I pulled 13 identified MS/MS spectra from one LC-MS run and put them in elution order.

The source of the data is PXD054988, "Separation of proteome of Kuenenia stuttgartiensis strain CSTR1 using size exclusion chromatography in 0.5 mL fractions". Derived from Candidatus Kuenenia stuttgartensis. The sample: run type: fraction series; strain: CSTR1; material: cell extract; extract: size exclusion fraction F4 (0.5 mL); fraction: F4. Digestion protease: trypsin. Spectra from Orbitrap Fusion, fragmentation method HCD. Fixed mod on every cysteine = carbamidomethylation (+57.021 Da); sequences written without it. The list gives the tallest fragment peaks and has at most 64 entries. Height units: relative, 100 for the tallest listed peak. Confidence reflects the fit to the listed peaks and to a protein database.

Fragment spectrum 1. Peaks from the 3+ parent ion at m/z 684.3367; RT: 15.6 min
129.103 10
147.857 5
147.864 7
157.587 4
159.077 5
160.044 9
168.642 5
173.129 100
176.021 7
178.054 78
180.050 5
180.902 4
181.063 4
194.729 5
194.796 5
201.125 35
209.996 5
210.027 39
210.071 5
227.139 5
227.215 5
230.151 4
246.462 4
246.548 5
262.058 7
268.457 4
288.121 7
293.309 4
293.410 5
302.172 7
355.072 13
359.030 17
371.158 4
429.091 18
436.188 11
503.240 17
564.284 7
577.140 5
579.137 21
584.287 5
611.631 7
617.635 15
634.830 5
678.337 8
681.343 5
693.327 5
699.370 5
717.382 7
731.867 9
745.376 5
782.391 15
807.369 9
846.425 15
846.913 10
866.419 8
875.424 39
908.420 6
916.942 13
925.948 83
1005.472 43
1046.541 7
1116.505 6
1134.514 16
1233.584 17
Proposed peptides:
- SLTGETTKVEPTNEKCEK [0.99]
Ion assignments:
- y3, 436.188
- y4, 564.284
- y5, 693.327
- y6, 807.369
- y7, 908.420
- y8, 1005.472
- y8²⁺, 503.240
- y9, 1134.514
- y10, 1233.584
- y11²⁺, 681.343
- y12²⁺, 731.867
- y13²⁺, 782.391
- y14²⁺, 846.913
- y15²⁺, 875.424
- y16²⁺, 925.948
- y16³⁺, 617.635
- b2, 201.125
- b3, 302.172
- b10, 1046.541
- y1-H2O, 129.103
- y9-H2O, 1116.505
- y15-H2O²⁺, 866.419
- y16-H2O²⁺, 916.942
- a2, 173.129
- p-H2O³⁺, 678.337
- int(TG), 159.077
- int(TK), 230.151
- int(TGE), 288.121

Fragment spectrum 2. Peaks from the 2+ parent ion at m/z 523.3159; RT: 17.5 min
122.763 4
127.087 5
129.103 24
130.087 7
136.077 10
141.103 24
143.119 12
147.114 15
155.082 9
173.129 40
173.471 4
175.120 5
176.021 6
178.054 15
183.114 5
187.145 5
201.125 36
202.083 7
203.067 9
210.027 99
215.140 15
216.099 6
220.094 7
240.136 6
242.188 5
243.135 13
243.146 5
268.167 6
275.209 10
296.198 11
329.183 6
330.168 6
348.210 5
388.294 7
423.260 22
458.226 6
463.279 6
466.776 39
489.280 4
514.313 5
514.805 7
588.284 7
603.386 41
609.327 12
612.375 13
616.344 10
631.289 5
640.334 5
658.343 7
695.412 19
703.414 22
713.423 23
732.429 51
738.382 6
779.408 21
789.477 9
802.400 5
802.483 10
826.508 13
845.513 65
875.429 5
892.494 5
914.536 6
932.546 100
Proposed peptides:
- ISLESQLKK [0.99]
Ion assignments:
- y1, 147.114
- y2, 275.209
- y3, 388.294
- y5, 603.386
- y6, 732.429
- y7, 845.513
- y7²⁺, 423.260
- y8, 932.546
- y8²⁺, 466.776
- b2, 201.125
- b6, 658.343
- y1-H2O, 129.103
- y1-NH3, 130.087
- y8-H2O, 914.536
- b2-H2O, 183.114
- b3-H2O, 296.198
- b6-H2O, 640.334
- a2, 173.129
- p-H2O²⁺, 514.313
- p-NH3²⁺, 514.805
- int(LE-CO), 215.140
- int(SQ), 216.099
- int(LK), 242.188
- int(LE), 243.135
- int(SQL), 329.183
- int(SLE), 330.168
- int(LESQ), 458.226

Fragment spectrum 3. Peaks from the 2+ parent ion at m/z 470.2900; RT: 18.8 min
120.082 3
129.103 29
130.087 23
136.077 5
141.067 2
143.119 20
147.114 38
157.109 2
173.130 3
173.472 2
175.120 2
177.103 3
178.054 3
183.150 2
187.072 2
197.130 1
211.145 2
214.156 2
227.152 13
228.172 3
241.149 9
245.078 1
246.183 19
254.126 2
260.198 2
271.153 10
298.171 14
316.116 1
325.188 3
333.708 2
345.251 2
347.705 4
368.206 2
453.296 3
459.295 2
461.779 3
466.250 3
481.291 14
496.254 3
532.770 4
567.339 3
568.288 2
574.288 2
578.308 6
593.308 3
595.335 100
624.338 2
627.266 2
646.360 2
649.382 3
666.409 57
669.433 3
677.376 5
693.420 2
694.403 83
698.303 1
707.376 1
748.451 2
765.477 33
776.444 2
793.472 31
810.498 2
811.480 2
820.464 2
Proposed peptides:
- RNPLNVVK [0.99]
Ion assignments:
- y1, 147.114
- y2, 246.183
- y3, 345.251
- y4, 459.295
- y6, 669.433
- b2, 271.153
- b3, 368.206
- b4, 481.291
- b4²⁺, 241.149
- b5, 595.335
- b5²⁺, 298.171
- b6, 694.403
- b6²⁺, 347.705
- b7, 793.472
- y1-H2O, 129.103
- y1-NH3, 130.087
- y2-H2O, 228.172
- b2-NH3, 254.126
- b5-NH3, 578.308
- b6-NH3, 677.376
- b7-NH3, 776.444
- a4, 453.296
- a5, 567.339
- a6, 666.409
- a7, 765.477
- p-NH3²⁺, 461.779
- int(PL-CO), 183.150
- int(PL), 211.145
- int(NPL), 325.188

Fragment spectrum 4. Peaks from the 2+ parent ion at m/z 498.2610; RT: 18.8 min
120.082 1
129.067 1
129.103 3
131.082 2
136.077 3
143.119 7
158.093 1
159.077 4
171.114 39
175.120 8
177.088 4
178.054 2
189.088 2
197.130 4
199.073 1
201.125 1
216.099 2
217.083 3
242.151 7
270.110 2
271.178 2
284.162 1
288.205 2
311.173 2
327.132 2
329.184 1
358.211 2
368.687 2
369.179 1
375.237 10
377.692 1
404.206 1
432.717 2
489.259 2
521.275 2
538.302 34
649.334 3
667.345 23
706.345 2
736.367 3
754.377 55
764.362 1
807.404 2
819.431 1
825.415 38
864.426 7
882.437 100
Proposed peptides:
- LGASEYSLR [0.99]
Ion assignments:
- y1, 175.120
- y2, 288.205
- y3, 375.237
- y4, 538.302
- y5, 667.345
- y6, 754.377
- y6²⁺, 377.692
- y7, 825.415
- y8, 882.437
- b2, 171.114
- b3, 242.151
- b4, 329.184
- y1-NH3, 158.093
- y2-NH3, 271.178
- y3-NH3, 358.211
- y4-NH3, 521.275
- y5-H2O, 649.334
- y6-H2O, 736.367
- y6-H2O²⁺, 368.687
- y6-NH3²⁺, 369.179
- y7-H2O, 807.404
- y7-H2O²⁺, 404.206
- y8-H2O, 864.426
- y8-H2O²⁺, 432.717
- b4-H2O, 311.173
- a2, 143.119
- p-H2O²⁺, 489.259
- int(GA), 129.067
- int(AS-CO), 131.082
- int(AS), 159.077
- int(SE-CO), 189.088
- int(SE-H2O), 199.073
- int(SL), 201.125
- int(GAS), 216.099
- int(SE), 217.083
- imm Y, 136.077

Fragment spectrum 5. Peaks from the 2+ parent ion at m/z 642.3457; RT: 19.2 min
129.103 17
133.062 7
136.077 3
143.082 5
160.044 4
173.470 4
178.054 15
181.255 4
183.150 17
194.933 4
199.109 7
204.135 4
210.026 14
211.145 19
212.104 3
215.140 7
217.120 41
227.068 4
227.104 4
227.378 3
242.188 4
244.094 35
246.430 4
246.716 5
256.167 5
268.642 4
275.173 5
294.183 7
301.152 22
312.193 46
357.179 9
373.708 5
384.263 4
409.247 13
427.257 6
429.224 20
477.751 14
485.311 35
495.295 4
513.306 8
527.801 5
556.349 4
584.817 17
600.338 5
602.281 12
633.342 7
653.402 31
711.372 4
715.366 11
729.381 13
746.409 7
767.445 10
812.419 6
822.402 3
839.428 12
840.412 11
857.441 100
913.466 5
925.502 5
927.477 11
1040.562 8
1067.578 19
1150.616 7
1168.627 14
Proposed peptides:
- AALKESEQPLTP [0.99]
Ion assignments:
- y2, 217.120
- y4, 427.257
- b2, 143.082
- b3, 256.167
- b4, 384.263
- b5, 513.306
- b6, 600.338
- b7, 729.381
- b8, 857.441
- b8²⁺, 429.224
- b9²⁺, 477.751
- b10, 1067.578
- b11, 1168.627
- b11²⁺, 584.817
- y2-H2O, 199.109
- y3-H2O, 312.193
- y4-H2O, 409.247
- b5-H2O, 495.295
- b7-H2O, 711.372
- b8-H2O, 839.428
- b8-NH3, 840.412
- b11-H2O, 1150.616
- a5, 485.311
- p-H2O²⁺, 633.342
- int(PL-CO), 183.150
- int(PL), 211.145
- int(LT), 215.140
- int(LK), 242.188

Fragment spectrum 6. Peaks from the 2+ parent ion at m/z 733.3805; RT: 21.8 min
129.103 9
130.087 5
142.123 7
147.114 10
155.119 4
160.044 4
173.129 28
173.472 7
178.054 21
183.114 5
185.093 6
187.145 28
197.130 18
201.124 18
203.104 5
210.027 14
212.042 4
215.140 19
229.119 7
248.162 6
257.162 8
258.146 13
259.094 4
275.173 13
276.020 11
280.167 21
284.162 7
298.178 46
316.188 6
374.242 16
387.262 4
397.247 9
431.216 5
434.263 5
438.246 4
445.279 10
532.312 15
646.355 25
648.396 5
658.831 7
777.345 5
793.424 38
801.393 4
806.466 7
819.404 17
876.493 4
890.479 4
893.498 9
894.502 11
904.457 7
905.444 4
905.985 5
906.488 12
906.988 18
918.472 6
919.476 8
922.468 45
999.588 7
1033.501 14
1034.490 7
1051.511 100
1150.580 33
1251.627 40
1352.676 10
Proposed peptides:
- ITTVEEFNSAVQK [0.99]
Ion assignments:
- y1, 147.114
- y2, 275.173
- y3, 374.242
- y4, 445.279
- y5, 532.312
- y6, 646.355
- y7, 793.424
- y8, 922.468
- y9, 1051.511
- y10, 1150.580
- y11, 1251.627
- y12, 1352.676
- b2, 215.140
- b3, 316.188
- y1-H2O, 129.103
- y1-NH3, 130.087
- y2-H2O, 257.162
- y2-NH3, 258.146
- y8-H2O, 904.457
- y8-NH3, 905.444
- y9-H2O, 1033.501
- y9-NH3, 1034.490
- b2-H2O, 197.130
- b3-H2O, 298.178
- b4-H2O, 397.247
- a2, 187.145
- int(TV-CO), 173.129
- int(TV-H2O), 183.114
- int(TT-H2O), 185.093
- int(TV), 201.124
- int(TT), 203.104
- int(VE), 229.119
- int(EE), 259.094
- int(TTVE), 431.216

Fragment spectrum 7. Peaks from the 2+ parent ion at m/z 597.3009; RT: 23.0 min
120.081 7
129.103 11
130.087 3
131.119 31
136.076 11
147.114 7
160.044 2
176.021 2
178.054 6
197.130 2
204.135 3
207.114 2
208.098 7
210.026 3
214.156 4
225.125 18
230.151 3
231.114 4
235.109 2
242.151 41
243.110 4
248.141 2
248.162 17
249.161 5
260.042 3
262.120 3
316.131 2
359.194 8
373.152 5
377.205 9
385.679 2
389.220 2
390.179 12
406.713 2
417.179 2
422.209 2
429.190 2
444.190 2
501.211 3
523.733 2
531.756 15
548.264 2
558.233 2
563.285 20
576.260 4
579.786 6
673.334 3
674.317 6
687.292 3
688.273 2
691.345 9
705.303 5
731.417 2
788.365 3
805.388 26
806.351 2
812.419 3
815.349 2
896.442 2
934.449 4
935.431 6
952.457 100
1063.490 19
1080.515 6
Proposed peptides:
- LQFNQWETK [0.99]
Ion assignments:
- y1, 147.114
- y2, 248.162
- y3, 377.205
- y4, 563.285
- y5, 691.345
- y6, 805.388
- y7, 952.457
- y8, 1080.515
- b2, 242.151
- b3, 389.220
- y1-H2O, 129.103
- y1-NH3, 130.087
- y2-H2O, 230.151
- y3-H2O, 359.194
- y5-H2O, 673.334
- y5-NH3, 674.317
- y6-NH3, 788.365
- y7-H2O, 934.449
- y7-NH3, 935.431
- y8-NH3, 1063.490
- y8-H2O²⁺, 531.756
- b2-NH3, 225.125
- a2, 214.156
- int(NQ), 243.110
- int(FN), 262.120
- int(WE), 316.131
- int(QFN), 390.179
- int(WET), 417.179
- int(NQW), 429.190
- int(QWE), 444.190
- int(NQWE), 558.233
- int(FNQW), 576.260
- imm F, 120.081

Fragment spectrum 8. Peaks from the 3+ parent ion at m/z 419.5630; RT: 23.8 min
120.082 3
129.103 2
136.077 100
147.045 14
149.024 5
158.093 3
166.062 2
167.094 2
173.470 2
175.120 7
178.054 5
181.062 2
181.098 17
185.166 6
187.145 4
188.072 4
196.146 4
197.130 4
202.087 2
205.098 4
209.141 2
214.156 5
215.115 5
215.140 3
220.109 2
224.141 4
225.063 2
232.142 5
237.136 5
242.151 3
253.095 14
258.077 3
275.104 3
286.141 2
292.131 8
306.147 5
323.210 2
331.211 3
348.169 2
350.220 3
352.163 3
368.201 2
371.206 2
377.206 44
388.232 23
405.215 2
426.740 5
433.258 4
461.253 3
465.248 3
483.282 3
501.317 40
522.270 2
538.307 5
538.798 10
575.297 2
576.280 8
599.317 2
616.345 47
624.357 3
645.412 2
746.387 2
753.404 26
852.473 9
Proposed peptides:
- YQLVHDLGVGR [0.99]
Ion assignments:
- y1, 175.120
- y2, 232.142
- y3, 331.211
- y4, 388.232
- y5, 501.317
- y6, 616.345
- y7, 753.404
- y7²⁺, 377.206
- y8, 852.473
- y8²⁺, 426.740
- y9²⁺, 483.282
- b2, 292.131
- b3, 405.215
- y1-NH3, 158.093
- y2-NH3, 215.115
- y4-NH3, 371.206
- y6-NH3, 599.317
- y7-H2O²⁺, 368.201
- y10-H2O²⁺, 538.307
- y10-NH3²⁺, 538.798
- b2-NH3, 275.104
- int(VH-CO), 209.141
- int(QL-CO), 214.156
- int(VH), 237.136
- int(QL), 242.151
- int(HD), 253.095
- int(DLG), 286.141
- int(LVH), 350.220
- int(VHD), 352.163
- int(LVHD), 465.248
- imm Y, 136.077

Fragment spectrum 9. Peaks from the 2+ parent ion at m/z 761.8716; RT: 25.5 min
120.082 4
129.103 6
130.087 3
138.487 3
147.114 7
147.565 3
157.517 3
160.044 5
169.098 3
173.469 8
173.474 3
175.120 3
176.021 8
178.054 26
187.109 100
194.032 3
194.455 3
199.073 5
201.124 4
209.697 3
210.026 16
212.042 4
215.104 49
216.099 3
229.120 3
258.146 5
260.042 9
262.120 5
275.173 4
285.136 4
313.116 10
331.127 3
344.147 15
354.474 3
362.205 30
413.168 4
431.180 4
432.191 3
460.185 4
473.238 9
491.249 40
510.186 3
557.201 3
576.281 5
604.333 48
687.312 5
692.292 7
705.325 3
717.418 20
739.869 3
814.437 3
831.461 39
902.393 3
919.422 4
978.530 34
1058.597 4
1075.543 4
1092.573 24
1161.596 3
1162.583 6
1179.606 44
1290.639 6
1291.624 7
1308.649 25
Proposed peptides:
- DVESNFNIIESQK [0.99]
Ion assignments:
- y1, 147.114
- y2, 275.173
- y3, 362.205
- y4, 491.249
- y5, 604.333
- y6, 717.418
- y7, 831.461
- y8, 978.530
- y9, 1092.573
- y10, 1179.606
- y11, 1308.649
- b2, 215.104
- b3, 344.147
- b4, 431.180
- b6, 692.292
- b8, 919.422
- y1-H2O, 129.103
- y1-NH3, 130.087
- y2-NH3, 258.146
- y4-H2O, 473.238
- y7-NH3, 814.437
- y9-NH3, 1075.543
- y10-H2O, 1161.596
- y10-NH3, 1162.583
- y11-H2O, 1290.639
- y11-NH3, 1291.624
- b4-H2O, 413.168
- b8-NH3, 902.393
- a2, 187.109
- int(VE-CO), 201.124
- int(SQ), 216.099
- int(VE), 229.120
- int(NF), 262.120
- int(ESN-H2O), 313.116
- int(ESN), 331.127
- imm F, 120.082

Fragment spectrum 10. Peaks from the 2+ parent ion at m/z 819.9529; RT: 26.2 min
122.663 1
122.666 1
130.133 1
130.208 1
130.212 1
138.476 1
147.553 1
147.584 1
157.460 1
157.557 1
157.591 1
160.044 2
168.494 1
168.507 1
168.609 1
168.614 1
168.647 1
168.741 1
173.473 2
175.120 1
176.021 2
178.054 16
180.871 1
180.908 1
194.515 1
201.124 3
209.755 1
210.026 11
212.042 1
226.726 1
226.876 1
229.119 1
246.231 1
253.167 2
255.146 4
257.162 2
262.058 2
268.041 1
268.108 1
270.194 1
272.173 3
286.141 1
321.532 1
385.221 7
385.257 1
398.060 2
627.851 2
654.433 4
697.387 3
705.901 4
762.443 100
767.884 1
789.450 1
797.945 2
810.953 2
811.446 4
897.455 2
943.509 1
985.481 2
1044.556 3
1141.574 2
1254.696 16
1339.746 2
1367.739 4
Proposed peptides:
- DIRPITCEVGILPR [0.99]
Ion assignments:
- y1, 175.120
- y2, 272.173
- y3, 385.257
- y6, 654.433
- y8, 943.509
- y9, 1044.556
- y11, 1254.696
- y11²⁺, 627.851
- y12²⁺, 705.901
- y13²⁺, 762.443
- b2, 229.119
- b3, 385.221
- b8, 985.481
- b10, 1141.574
- b12, 1367.739
- y2-NH3, 255.146
- y12-NH3²⁺, 697.387
- a2, 201.124
- a12, 1339.746
- p-H2O²⁺, 810.953
- p-NH3²⁺, 811.446
- int(IR), 270.194
- int(EVG), 286.141

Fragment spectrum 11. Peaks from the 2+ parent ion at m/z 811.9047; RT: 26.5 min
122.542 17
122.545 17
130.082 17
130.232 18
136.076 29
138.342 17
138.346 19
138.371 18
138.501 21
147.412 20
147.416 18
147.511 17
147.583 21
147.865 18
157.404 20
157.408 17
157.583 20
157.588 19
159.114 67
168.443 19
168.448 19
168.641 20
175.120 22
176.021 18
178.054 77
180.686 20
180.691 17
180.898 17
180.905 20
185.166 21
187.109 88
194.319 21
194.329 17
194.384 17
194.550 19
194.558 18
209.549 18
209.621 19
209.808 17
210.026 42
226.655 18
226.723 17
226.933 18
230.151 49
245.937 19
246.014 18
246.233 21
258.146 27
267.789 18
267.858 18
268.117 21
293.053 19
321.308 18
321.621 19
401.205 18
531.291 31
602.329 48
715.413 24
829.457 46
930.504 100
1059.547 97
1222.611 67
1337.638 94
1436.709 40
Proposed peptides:
- SVVDYETNLANLER [0.99]
Ion assignments:
- y1, 175.120
- y4, 531.291
- y5, 602.329
- y6, 715.413
- y7, 829.457
- y8, 930.504
- y9, 1059.547
- y10, 1222.611
- y11, 1337.638
- y12, 1436.709
- b2, 187.109
- b4, 401.205
- a2, 159.114
- imm Y, 136.076

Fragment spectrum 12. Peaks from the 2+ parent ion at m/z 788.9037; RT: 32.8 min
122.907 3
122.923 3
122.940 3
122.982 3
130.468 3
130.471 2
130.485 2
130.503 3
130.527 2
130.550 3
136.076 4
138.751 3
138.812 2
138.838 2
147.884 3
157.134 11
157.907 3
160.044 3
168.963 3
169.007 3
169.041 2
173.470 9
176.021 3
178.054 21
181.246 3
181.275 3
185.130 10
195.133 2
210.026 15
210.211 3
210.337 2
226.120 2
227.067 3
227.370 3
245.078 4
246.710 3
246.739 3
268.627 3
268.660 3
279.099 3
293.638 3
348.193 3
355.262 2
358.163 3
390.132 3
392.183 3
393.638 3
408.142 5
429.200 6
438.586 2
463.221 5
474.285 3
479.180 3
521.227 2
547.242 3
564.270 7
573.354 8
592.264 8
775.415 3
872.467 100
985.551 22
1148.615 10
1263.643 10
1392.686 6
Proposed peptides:
- ALEDYLPSDVLWR [0.99]
Ion assignments:
- y3, 474.285
- y4, 573.354
- y6, 775.415
- y7, 872.467
- y8, 985.551
- y9, 1148.615
- y10, 1263.643
- y11, 1392.686
- b2, 185.130
- b4, 429.200
- b5, 592.264
- a2, 157.134
- a5, 564.270
- int(ED-H2O), 227.067
- int(ED), 245.078
- int(DY), 279.099
- int(LED), 358.163
- int(EDY-H2O), 390.132
- int(DYL), 392.183
- int(EDY), 408.142
- int(LEDY), 521.227
- imm Y, 136.076

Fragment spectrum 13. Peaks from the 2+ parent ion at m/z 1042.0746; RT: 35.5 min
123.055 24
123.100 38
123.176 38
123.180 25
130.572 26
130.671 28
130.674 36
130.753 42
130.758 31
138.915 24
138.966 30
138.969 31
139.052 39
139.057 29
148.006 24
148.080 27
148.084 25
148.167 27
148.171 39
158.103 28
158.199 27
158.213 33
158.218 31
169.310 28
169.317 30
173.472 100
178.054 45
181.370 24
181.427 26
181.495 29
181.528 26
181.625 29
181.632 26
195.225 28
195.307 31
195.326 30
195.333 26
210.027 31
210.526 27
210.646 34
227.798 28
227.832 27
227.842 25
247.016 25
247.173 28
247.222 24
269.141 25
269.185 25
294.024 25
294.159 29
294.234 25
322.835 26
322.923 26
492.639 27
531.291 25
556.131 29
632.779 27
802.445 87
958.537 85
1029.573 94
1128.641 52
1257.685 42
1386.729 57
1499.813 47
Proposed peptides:
- AIGTAGLLEEVAGVGTIIQDR [0.90]
Ion assignments:
- y4, 531.291
- y7, 802.445
- y9, 958.537
- y10, 1029.573
- y11, 1128.641
- y12, 1257.685
- y13, 1386.729
- y14, 1499.813